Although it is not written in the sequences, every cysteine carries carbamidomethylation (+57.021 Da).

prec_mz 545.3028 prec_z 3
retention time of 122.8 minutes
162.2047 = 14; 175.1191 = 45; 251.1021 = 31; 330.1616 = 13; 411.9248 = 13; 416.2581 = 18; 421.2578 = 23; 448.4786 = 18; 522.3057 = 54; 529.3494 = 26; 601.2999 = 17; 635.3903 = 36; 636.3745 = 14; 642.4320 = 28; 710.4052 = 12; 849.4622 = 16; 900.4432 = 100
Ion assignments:
- 175.1191: y_1
- 330.1616: b_3
- 421.2578: y_3
- 522.3057: y_4
- 601.2999: b_5
- 635.3903: y_5
- 900.4432: b_8
Ranking:
#1 LTDRDIADVLTFVR (confidence 0.99)
Elemental formula: C72H120N20O23
Theoretical neutral mass: 1632.8835 Da
Intensity explained: 60%
Bonds covered: 7 of 13
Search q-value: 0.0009
Organism: Cupriavidus metallidurans
Precursor neutral mass: 1632.887 Da

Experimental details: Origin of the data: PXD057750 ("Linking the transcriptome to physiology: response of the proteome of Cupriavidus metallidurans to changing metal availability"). The material is from Cupriavidus metallidurans CH34. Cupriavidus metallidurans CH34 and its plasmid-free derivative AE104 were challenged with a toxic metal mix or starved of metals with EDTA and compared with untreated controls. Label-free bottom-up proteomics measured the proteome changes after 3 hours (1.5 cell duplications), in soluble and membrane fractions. The sample: medium: Tris-buffered mineral salt medium with sodium gluconate. The digestion used trypsin. Note that the data were acquired on Orbitrap Exploris 480 with HCD fragmentation.